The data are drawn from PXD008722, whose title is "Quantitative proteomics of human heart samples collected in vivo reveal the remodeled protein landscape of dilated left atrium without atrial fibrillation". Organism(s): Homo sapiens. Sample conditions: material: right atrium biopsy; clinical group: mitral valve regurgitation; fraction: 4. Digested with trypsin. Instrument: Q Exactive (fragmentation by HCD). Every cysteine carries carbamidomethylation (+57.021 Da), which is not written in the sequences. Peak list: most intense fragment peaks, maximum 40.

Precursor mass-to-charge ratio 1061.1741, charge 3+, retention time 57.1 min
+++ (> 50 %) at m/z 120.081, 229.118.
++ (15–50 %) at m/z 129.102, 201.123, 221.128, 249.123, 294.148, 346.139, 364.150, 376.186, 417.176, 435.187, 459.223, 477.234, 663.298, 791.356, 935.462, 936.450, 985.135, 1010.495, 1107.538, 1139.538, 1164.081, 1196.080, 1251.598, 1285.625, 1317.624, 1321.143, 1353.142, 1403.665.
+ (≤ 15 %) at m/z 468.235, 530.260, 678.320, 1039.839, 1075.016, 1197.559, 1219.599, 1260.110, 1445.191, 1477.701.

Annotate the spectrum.
* 294.15 = y(2)
* 935.46 = y(8)
* 468.24 = y(8)^2
* 1197.56 = y(10)
* 1010.50 = y(17)^2
* 1075.02 = y(18)^2
* 1139.54 = y(19)^2
* 1196.08 = y(20)^2
* 1260.11 = y(21)^2
* 1317.62 = y(22)^2
* 1353.14 = y(23)^2
* 1403.67 = y(24)^2
* 985.14 = y(25)^3
* 229.12 = b(2)
* 376.19 = b(3)
* 477.23 = b(4)
* 663.30 = b(6)
* 791.36 = b(7)
* 129.10 = y(1)-H2O
* 1107.54 = y(19)-CH4SO^2
* 1164.08 = y(20)-CH4SO^2
* 1251.60 = y(21)-NH3^2
* 1285.63 = y(22)-CH4SO^2
* 1321.14 = y(23)-CH4SO^2
* 459.22 = b(4)-H2O
* 530.26 = b(5)-H2O
* 201.12 = a(2)
* 1039.84 = prec-CH4SO^3
* 221.13 = int(FT-CO)
* 249.12 = int(FT)
* 346.14 = int(DFT-H2O)
* 364.15 = int(DFT)
* 435.19 = int(DFTA)
* 120.08 = imm. F

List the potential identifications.
IDFTADQIEEFKEAFSLFDRTPTGEM(ox)K, 98%